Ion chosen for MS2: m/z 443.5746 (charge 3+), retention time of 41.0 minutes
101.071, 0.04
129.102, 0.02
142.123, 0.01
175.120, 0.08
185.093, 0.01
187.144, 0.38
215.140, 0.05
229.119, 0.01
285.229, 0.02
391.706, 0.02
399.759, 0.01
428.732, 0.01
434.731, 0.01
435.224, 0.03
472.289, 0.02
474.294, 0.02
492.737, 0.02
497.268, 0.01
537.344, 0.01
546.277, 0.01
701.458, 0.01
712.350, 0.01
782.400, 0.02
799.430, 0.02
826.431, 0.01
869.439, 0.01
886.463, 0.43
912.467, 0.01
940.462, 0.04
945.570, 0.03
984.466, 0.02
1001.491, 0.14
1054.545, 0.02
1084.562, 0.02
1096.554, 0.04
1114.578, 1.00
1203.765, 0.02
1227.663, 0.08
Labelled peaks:
175.120	y1
546.277	y4
799.430	y6
886.463	y7
1001.491	y8
1114.578	y9
1227.663	y10
215.140	b2
782.400	y6-17
391.706	y6-17^2+
869.439	y7-17
434.731	y7-18^2+
435.224	y7-17^2+
984.466	y8-17
492.737	y8-17^2+
1096.554	y9-18
187.144	a2
185.093	internal-SP
229.119	internal-ID
Putative peptide: TIIDSPRFSHR - 99%
Mods: none; Formula: C58H93N19O17; Calculated mass: 1327.6997 Da; Intensity explained: 87%; Bond coverage: 7 of 10; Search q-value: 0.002; Precursor neutral mass: 1327.702 Da

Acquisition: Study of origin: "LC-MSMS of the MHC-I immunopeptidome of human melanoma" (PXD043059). Organism(s): Homo sapiens. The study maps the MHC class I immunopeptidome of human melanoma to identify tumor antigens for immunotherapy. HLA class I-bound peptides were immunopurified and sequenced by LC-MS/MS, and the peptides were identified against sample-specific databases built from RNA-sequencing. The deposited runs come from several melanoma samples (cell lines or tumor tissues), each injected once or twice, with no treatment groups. Experimental condition: extract: MHC class I immunoprecipitated peptides. Prep note: protease digestion skipped. Data acquired on orbitrap.